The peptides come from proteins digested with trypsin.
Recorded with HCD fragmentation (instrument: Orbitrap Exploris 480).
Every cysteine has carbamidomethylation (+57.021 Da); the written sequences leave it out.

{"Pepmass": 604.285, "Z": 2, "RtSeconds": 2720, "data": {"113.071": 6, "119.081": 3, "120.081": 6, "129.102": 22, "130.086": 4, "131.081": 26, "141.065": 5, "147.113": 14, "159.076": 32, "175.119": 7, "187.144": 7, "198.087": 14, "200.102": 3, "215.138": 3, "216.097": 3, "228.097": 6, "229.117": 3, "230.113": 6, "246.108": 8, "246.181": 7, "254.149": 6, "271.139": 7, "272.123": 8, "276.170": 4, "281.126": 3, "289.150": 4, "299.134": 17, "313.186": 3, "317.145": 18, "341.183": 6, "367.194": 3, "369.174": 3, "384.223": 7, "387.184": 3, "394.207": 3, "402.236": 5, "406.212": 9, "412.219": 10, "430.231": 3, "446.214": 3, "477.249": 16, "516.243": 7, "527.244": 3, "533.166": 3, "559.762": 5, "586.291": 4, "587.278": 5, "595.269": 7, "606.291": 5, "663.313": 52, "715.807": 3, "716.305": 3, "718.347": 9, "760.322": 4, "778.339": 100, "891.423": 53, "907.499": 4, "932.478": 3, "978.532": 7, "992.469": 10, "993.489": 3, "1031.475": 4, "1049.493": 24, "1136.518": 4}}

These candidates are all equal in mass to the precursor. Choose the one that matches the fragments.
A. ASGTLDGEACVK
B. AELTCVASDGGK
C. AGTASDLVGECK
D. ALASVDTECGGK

Answer: A
Matches among the b and y ions: 16 for A, 2 for B, 3 for C and 2 for D.

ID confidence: confident, 99%
Annotation: y1-H2O 129.102; y1-NH3 130.086; a2 131.081; b2-H2O 141.065; y1 147.113; b2 159.076; int(TL-CO) 187.144; b3-H2O 198.087; int(TL) 215.138; b3 216.097; int(SGT-H2O) 228.097; int(LD) 229.117; int(SGT) 246.108; y2 246.181; a4 289.150; b4-H2O 299.134; b4 317.145; int(GTLD) 387.184; a5 402.236; y3 406.212; b5-H2O 412.219; b5 430.231; y8++ 446.214; y4 477.249; y10-H2O++ 516.243; b6-H2O 527.244; y11-H2O++ 559.762; y5 606.291; y6 663.313; y7-H2O 760.322; y7 778.339; y8 891.423; y9 992.469; y10-H2O 1031.475; y10 1049.493; y11 1136.518